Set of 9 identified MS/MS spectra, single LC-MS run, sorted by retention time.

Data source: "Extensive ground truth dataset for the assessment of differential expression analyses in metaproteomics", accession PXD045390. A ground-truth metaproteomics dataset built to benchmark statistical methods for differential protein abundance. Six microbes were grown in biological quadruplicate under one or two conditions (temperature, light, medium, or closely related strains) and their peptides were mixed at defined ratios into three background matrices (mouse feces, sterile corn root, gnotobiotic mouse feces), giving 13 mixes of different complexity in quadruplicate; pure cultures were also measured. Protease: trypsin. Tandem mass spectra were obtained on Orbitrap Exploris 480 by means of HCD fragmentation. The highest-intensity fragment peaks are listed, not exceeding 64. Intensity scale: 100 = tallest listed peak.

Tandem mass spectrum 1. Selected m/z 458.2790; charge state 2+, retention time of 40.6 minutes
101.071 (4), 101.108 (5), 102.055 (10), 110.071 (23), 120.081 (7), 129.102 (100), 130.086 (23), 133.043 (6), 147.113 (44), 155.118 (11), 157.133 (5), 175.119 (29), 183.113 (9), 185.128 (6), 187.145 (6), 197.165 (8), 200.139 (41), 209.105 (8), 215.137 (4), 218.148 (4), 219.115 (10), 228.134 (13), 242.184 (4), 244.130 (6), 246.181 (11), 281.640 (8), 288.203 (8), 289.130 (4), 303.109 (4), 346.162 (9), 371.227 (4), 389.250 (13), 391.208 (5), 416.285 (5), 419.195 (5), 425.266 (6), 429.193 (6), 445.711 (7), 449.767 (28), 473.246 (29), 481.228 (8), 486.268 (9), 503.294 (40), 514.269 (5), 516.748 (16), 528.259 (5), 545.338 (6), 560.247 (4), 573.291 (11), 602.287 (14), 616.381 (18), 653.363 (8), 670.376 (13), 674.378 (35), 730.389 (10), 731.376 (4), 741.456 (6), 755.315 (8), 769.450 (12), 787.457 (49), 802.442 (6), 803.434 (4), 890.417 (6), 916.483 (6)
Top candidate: KLEEGLVK, probability 99%
Peak identities: {"a1": 101.108, "Imm-E": 102.055, "y1-H2O": 129.102, "y1-NH3": 130.086, "y1": 147.113, "b2": 242.184, "y2": 246.181, "b3": 371.227, "y4": 416.285, "precursor-NH3++": 449.767, "y5": 545.338, "b6-NH3": 653.363, "b6": 670.376, "y6": 674.378, "a7": 741.456, "b7": 769.450, "y7": 787.457}
Apparently also in the isolation window: M[+15.9949]VAHNGEINTLR (3+, m/z 457.57): y1 175.119, y2 288.203, y3 389.250, y4 503.294, y5 616.381, b7 755.315, y7 802.442, y8 916.483

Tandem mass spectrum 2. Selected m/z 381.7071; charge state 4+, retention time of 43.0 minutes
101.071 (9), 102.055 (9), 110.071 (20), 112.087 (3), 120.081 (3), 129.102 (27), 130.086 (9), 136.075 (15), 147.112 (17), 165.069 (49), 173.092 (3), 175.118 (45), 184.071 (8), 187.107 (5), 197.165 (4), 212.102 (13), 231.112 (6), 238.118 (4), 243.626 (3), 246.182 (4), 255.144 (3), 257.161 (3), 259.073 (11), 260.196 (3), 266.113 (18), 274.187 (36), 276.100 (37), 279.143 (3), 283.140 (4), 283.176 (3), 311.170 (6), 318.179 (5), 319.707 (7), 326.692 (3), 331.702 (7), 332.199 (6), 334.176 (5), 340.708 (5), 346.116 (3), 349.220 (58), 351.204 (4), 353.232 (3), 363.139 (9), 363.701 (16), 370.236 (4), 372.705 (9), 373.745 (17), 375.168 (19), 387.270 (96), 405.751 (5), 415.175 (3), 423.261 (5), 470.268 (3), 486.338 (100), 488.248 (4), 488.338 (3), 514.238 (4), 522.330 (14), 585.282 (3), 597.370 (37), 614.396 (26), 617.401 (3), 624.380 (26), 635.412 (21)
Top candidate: YGHGVAEATPPIRR, probability 90%
Peak identities: {"Imm-E": 102.055, "Imm-H": 110.071, "Imm-R-NH3": 112.087, "Imm-Y": 136.075, "y1": 175.118, "y5++": 319.707, "y6++": 370.236, "y7++": 405.751, "b4": 415.175, "y8++": 470.268, "b5": 514.238, "b6": 585.282}

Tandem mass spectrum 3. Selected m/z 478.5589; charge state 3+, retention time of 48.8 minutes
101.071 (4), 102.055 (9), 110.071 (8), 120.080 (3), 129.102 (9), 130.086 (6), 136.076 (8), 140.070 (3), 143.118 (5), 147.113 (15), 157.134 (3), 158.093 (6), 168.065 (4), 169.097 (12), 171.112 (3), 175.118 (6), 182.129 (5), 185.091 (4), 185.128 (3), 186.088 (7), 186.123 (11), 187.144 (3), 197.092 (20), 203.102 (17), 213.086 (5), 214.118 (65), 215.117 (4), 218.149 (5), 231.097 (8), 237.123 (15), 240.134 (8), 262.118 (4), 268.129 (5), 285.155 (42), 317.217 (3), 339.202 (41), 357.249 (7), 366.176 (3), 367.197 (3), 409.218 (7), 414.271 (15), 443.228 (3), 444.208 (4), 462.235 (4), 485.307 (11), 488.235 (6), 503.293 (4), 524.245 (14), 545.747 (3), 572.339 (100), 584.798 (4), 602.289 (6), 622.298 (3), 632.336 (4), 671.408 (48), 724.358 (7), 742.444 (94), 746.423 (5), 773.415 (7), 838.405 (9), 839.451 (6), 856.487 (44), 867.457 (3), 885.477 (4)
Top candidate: TEIDHNSIDYAR, probability 90%
Peak identities: {"Imm-E": 102.055, "Imm-H": 110.071, "Imm-Y": 136.076, "y1-NH3": 158.093, "y1": 175.118, "a2": 203.102, "b2-H2O": 213.086, "b2": 231.097, "y3": 409.218, "y8++": 488.235, "y4": 524.245, "y9++": 545.747, "y10++": 602.289, "y6": 724.358, "y7": 838.405}
Apparently also in the isolation window: VNAVSAGPIK (2+, m/z 478.28): y1 147.113, b2 214.118, b3 285.155, y3 357.249, y4 414.271, y5 485.307, y6 572.339, y7 671.408, y8 742.444, y9 856.487

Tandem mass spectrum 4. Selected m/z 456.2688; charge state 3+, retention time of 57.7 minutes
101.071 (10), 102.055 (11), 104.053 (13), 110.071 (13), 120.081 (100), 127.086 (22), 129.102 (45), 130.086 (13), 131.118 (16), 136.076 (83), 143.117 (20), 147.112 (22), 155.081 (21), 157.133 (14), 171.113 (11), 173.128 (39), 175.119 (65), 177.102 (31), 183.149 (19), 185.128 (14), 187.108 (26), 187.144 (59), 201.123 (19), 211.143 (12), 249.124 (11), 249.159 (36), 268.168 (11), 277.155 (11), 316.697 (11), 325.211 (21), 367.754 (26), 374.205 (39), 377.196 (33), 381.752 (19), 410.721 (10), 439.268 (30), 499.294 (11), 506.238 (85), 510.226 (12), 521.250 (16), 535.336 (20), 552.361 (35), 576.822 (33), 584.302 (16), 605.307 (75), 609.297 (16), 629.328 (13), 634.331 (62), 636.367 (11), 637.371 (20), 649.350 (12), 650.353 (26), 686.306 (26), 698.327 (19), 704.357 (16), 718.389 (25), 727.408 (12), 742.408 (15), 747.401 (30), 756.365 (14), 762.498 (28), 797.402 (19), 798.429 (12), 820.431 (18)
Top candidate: KRPIGPLVEAMR, probability 99%
Peak identities: {"Imm-E": 102.055, "Imm-M": 104.053, "y1": 175.119, "b5-NH3++": 268.168, "b6-NH3++": 316.697, "b6++": 325.211, "y3": 377.196, "b7++": 381.752, "y4": 506.238, "b5-NH3": 535.336, "b5": 552.361, "y5": 605.307, "y6": 718.389, "b7": 762.498}

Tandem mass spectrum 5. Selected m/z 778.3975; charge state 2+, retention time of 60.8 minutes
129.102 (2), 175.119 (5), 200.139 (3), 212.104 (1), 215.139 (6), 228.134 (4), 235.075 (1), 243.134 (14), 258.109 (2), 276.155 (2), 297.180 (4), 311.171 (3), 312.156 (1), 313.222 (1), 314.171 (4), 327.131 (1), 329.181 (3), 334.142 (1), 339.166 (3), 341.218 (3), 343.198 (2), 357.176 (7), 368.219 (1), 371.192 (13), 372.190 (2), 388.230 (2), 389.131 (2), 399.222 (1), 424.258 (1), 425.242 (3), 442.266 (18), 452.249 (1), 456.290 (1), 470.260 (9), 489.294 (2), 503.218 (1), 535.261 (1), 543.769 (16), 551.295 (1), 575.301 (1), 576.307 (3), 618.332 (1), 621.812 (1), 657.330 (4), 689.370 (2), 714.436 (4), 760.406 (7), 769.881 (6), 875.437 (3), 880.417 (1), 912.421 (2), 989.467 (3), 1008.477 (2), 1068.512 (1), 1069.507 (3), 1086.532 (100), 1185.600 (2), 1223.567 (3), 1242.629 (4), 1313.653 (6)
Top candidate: LEAGVPNDAAEWKR, probability 99%
Peak identities: {"y1": 175.119, "internal-PN": 212.104, "a2": 215.139, "internal-AGV": 228.134, "b2": 243.134, "internal-EAG": 258.109, "internal-VPN": 311.171, "b3": 314.171, "internal-PND": 327.131, "a4": 343.198, "internal-EAGV": 357.176, "b4": 371.192, "a5": 442.266, "b5-H2O": 452.249, "b5": 470.260, "y3": 489.294, "y9-NH3++": 535.261, "y9++": 543.769, "y4": 618.332, "y11++": 621.812, "y12++": 657.330, "y5": 689.370, "y6": 760.406, "precursor-NH3++": 769.881, "y7": 875.437, "y8": 989.467, "y9-H2O": 1068.512, "y9-NH3": 1069.507, "y9": 1086.532, "y10": 1185.600, "y11": 1242.629, "y12": 1313.653}

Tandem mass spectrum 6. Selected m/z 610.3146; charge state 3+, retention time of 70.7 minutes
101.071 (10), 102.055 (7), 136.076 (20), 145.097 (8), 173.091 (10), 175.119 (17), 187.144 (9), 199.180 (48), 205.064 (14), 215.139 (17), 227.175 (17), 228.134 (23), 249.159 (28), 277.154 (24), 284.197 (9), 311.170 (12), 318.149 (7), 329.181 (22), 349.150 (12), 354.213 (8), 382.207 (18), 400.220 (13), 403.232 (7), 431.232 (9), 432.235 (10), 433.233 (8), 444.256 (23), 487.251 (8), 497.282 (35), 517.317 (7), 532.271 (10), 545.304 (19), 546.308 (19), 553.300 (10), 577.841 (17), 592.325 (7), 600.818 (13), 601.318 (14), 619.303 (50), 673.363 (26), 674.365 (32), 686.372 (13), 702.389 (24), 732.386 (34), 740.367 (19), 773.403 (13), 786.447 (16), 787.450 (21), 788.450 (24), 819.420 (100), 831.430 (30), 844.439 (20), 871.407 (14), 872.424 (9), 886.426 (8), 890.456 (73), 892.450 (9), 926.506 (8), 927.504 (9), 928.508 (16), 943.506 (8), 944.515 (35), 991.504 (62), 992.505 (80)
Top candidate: ITSVNNQEVASPEDVVK, probability 90%
Peak identities: {"Imm-Q": 101.071, "Imm-E": 102.055, "a2": 187.144, "b2": 215.139, "y6": 686.372, "y7": 773.403, "y8": 844.439, "b8": 886.426, "y9": 943.506}
Apparently also in the isolation window: GGLTASLSEVER (2+, m/z 609.81): y1 175.119, b3 228.134, b4 329.181, b5 400.220, y3 403.232, b6 487.251, y4 532.271, y5 619.303, y6 732.386, y7 819.420, y8 890.456, y9 991.504

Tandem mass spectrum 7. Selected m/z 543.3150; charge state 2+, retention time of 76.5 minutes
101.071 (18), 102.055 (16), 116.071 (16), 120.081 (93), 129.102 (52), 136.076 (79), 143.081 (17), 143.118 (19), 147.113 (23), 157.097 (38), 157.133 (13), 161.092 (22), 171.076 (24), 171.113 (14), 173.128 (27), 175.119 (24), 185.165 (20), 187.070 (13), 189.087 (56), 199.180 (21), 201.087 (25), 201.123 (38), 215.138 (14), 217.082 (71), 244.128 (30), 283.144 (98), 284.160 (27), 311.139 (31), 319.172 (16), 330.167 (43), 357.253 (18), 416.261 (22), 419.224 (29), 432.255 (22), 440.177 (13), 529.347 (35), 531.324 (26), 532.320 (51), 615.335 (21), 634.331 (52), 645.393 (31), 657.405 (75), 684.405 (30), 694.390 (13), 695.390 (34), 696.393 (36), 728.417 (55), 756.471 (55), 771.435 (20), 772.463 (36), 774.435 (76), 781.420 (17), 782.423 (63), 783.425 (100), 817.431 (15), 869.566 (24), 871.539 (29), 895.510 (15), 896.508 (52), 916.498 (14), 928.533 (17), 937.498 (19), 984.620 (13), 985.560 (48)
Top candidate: SELVQIVAAR, probability 90%
Peak identities: {"Imm-Q": 101.071, "Imm-E": 102.055, "y1": 175.119, "a2": 189.087, "b2": 217.082, "b3": 330.167, "y4": 416.261, "y5": 529.347, "y6": 657.405, "y7": 756.471, "y8": 869.566}
Apparently also in the isolation window: STLSYVLSGR (2+, m/z 541.79): y3 319.172, y4 432.255, y5 531.324, y6 694.390, y7 781.420

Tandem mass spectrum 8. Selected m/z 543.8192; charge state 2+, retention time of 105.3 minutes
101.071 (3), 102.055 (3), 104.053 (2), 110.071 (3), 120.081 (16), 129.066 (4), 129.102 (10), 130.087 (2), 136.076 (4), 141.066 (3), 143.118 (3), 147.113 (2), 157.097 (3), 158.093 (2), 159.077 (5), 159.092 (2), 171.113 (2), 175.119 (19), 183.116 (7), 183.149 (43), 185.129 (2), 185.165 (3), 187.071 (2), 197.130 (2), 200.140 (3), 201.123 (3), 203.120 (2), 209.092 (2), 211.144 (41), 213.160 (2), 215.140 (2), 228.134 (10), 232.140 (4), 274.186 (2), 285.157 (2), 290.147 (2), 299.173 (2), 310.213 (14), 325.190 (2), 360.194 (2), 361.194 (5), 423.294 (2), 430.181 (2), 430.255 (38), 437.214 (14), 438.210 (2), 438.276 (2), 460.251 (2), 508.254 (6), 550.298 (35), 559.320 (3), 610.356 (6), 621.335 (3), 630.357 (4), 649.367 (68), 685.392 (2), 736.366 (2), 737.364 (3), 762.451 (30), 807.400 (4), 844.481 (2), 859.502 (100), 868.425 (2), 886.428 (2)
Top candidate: AGVPLVLFDR, probability 99%
Peak identities: {"a2": 101.071, "Imm-F": 120.081, "b2": 129.066, "y1-NH3": 158.093, "y1": 175.119, "internal-PL-CO": 183.149, "internal-LV-CO": 185.165, "internal-VP": 197.130, "a3": 200.140, "internal-PL": 211.144, "internal-LV": 213.160, "b3": 228.134, "y2": 290.147, "internal-VPL": 310.213, "b4": 325.190, "internal-PLVL": 423.294, "y7++": 430.255, "y3": 437.214, "y4": 550.298, "y5": 649.367, "internal-PLVLFD": 685.392, "y6": 762.451, "y7": 859.502}
Apparently also in the isolation window: GVDKPLPIADLFEGR (3+, m/z 542.97): b2 157.097, y2 232.140, y4 508.254, b6 610.356, y5 621.335, y6 736.366, y7 807.400

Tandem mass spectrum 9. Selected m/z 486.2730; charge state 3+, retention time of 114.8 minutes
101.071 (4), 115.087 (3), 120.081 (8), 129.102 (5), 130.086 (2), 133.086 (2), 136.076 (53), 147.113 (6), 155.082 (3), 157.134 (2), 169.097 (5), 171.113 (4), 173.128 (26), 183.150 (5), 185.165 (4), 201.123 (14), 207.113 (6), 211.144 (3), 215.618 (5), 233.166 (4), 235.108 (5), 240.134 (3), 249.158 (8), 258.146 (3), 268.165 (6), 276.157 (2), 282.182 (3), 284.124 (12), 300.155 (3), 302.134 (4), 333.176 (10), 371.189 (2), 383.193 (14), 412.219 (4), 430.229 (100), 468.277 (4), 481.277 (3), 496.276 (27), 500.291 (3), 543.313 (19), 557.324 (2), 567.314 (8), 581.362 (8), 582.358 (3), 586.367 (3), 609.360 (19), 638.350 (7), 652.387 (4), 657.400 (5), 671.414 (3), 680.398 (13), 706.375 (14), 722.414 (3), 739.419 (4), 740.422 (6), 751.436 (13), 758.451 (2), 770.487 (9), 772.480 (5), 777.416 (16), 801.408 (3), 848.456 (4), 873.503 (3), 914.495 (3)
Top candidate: LPAVDIAAYIPGEK, probability 99%
Peak identities: {"y1-H2O": 129.102, "y1-NH3": 130.086, "Imm-Y": 136.076, "y1": 147.113, "internal-PG": 155.082, "internal-PA": 169.097, "internal-AV": 171.113, "a2": 183.150, "internal-AY-CO": 207.113, "b2": 211.144, "y4++": 215.618, "internal-AY": 235.108, "y2-H2O": 258.146, "internal-PAV": 268.165, "y2": 276.157, "b3": 282.182, "internal-PGE": 284.124, "internal-DIA": 300.155, "y3": 333.176, "internal-DIAA": 371.189, "internal-PAVD": 383.193, "y4-H2O": 412.219, "y4": 430.229, "y9++": 481.277, "b5": 496.276, "y5": 543.313, "internal-PAVDIA": 567.314, "a6": 581.362, "b6": 609.360, "b7": 680.398, "y6": 706.375, "b8": 751.436, "y7": 777.416, "y8": 848.456, "b9": 914.495}